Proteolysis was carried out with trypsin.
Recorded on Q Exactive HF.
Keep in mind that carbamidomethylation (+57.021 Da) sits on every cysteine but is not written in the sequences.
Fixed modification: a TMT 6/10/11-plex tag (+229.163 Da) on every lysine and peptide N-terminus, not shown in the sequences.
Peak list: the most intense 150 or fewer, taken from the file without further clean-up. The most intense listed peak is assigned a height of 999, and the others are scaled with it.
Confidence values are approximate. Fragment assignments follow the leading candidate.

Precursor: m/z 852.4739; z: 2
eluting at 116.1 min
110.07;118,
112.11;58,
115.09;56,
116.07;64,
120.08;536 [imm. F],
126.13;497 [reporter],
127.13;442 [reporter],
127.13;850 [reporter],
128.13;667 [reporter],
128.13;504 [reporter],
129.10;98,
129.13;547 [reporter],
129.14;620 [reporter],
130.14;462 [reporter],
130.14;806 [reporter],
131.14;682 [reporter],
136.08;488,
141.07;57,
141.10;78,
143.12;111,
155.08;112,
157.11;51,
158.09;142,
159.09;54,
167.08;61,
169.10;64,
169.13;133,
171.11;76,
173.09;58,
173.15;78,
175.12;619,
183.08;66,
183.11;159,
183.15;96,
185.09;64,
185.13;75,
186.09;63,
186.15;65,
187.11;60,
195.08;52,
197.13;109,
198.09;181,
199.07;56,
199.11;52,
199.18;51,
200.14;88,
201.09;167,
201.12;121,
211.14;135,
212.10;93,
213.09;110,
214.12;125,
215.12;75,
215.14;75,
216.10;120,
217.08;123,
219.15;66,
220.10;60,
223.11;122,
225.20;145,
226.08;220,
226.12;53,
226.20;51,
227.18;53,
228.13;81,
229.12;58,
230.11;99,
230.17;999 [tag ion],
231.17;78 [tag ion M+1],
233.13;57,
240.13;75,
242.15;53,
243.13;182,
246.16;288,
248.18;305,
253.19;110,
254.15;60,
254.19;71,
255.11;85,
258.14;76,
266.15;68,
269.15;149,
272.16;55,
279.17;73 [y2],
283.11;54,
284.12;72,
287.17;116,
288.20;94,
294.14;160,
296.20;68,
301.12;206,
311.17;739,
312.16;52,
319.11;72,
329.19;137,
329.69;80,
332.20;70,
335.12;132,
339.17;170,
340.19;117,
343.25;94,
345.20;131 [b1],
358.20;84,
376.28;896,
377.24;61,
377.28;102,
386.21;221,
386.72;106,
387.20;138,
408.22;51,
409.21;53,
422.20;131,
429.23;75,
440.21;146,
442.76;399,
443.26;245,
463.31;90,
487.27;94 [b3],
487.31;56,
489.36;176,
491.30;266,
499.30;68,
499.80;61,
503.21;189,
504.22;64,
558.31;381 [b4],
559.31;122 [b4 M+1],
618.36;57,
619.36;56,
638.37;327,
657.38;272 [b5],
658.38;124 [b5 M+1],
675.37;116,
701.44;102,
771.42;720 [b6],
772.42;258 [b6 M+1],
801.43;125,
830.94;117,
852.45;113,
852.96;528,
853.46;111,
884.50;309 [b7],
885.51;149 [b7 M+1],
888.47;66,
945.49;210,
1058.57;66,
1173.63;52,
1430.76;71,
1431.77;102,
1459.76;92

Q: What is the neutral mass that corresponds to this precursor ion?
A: 1702.933 Da, which is the difference m/z − 1.00728 multiplied by 2.

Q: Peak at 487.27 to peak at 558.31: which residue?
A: The separation is 71.04, consistent with alanine (A) at residue mass 71.04.

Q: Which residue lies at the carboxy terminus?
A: It is leucine or isoleucine (L/I).

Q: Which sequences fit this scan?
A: DAAAVNLLEAEVFI (99%)

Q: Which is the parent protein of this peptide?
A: dTDP-4-dehydrorhamnose 3,5-epimerase (Synpcc7942_2098, Q31LE1), residues 170 to 183.

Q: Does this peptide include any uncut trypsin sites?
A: There are none.